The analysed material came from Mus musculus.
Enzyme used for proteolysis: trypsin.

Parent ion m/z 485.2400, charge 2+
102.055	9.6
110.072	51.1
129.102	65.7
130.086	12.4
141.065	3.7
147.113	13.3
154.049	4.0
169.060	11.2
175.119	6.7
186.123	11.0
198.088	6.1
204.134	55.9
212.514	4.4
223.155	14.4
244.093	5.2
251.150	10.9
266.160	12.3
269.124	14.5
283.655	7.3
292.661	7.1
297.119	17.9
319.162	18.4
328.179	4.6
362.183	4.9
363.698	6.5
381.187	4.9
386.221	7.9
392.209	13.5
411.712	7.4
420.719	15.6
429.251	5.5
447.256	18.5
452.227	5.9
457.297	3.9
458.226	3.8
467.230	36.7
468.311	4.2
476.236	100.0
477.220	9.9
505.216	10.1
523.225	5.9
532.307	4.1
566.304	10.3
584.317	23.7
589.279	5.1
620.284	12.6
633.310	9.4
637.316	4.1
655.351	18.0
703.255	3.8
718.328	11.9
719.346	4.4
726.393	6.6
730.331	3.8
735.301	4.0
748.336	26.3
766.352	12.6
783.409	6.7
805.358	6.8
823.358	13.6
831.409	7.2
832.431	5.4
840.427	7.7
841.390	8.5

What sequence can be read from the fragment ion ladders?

The neutral mass is 968.465 Da for the 2+ precursor at m/z 485.2400.

y series (read from the C-terminus; start 19.018, water plus a proton):
y1 147.113: +128.095 = K
y2 204.134: +57.021 = G
y3 319.162: +115.028 = D
y4 447.256: +128.094 = K
y5 584.317: +137.061 = H
y6 655.351: +71.034 = A
y7 726.393: +71.042 = A
y8 783.409: +57.016 = G
y9 840.427: +57.018 = G
Remaining mass between the last y ion and MH+: 129.05 = E

b ions, from the N-terminus, starting at a proton (1.007):
b? 244.093: +243.086 = a gap consistent with D + Q, or E + N, or G + W
b? 523.225: +279.132 = an unresolved gap
b? 766.352: +243.127 = a gap consistent with D + K, or R + S
b? 823.358: +57.006 = G
Gap between the last b ion and the whole peptide (MH+, less water): 128.10 = K

The peptide that matches is EGGAAHKDGK, with a calculated mass of 968.468 Da.

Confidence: confident, 99%
Peaks accounted for: y1+ at 147.113; y2+ at 204.134; y3+ at 319.162; y4+ at 447.256; y5+ at 584.317; y5++ at 292.661; y6+ at 655.351; y6++ at 328.179; y7+ at 726.393; y7++ at 363.698; y8+ at 783.409; y8++ at 392.209; y9+ at 840.427; y9++ at 420.719; b3+ at 244.093; b6+ at 523.225; b8+ at 766.352; b9+ at 823.358; y1-H2O+ at 129.102; y1-NH3+ at 130.086; y2-H2O+ at 186.123; y4-H2O+ at 429.251; y5-H2O+ at 566.304; y5-H2O++ at 283.655; y9-H2O++ at 411.712; b2-H2O+ at 169.060; b4-H2O+ at 297.119; b6-H2O+ at 505.216; b7-H2O+ at 633.310; b8-H2O+ at 748.336; b9-H2O+ at 805.358; a1+ at 102.055; prec-H2O++ at 476.236; int(HK) at 266.160; int(HKD) at 381.187; int(AHKD) at 452.227; imm H at 110.072